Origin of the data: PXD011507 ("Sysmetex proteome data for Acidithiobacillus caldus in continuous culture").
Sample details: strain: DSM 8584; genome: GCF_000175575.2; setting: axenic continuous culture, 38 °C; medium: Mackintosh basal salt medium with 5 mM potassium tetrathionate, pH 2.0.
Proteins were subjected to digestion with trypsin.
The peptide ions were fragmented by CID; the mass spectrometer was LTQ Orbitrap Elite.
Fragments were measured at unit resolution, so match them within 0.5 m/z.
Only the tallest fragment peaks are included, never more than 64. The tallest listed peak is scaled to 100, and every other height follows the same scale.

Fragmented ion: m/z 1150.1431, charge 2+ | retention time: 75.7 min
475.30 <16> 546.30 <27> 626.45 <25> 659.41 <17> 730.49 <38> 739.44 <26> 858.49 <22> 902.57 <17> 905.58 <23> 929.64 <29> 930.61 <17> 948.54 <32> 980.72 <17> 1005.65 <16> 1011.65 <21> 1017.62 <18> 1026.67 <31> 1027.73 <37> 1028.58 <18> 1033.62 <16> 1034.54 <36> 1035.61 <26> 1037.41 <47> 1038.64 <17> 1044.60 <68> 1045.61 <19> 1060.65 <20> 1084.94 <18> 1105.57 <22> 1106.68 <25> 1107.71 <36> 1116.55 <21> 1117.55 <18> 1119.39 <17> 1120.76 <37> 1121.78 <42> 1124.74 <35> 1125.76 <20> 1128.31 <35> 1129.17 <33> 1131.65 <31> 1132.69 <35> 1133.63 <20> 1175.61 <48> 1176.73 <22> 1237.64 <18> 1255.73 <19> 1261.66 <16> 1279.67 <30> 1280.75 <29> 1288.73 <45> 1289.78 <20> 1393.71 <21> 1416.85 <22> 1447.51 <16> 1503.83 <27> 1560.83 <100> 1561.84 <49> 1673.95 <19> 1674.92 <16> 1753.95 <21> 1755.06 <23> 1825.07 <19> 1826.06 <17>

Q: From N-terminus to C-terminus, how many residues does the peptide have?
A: 23 amino acid residues.

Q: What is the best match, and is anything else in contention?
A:
  LIITGGALGSQLMDAQALAQLSK: 0.99

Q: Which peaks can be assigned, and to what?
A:
- y4, 475.30
- y5, 546.30
- b7, 626.45
- y6, 659.41
- y7, 730.49
- b8, 739.44
- y8, 858.49
- y9, 929.64
- y9 isotope, 930.61
- y20++, 980.72
- b11, 1011.65
- y21++, 1037.41
- y10, 1044.60
- y10 isotope, 1045.61
- b12-H2O, 1106.68
- b12-NH3, 1107.71
- b12, 1124.74
- b12 isotope, 1125.76
- y11, 1175.61
- y11 isotope, 1176.73
- b13-H2O, 1237.64
- b13, 1255.73
- y12, 1288.73
- y12 isotope, 1289.78
- y13, 1416.85
- y14, 1503.83
- y15, 1560.83
- y15 isotope, 1561.84
- y16, 1673.95
- y16 isotope, 1674.92
- b18, 1753.95
- b18 isotope, 1755.06
- b19, 1825.07
- b19 isotope, 1826.06

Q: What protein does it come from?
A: Large ribosomal subunit protein uL10 (rplJ, A0A1E7YQY2), residues 105 to 127.

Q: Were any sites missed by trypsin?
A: There are none.

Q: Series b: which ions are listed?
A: b7, b8, b11, b12, b13, b18 and b19.

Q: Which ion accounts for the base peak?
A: m/z 1560.83 corresponds to y15, i.e. the last 15 residues (GSQLMDAQALAQLSK), charge 1+.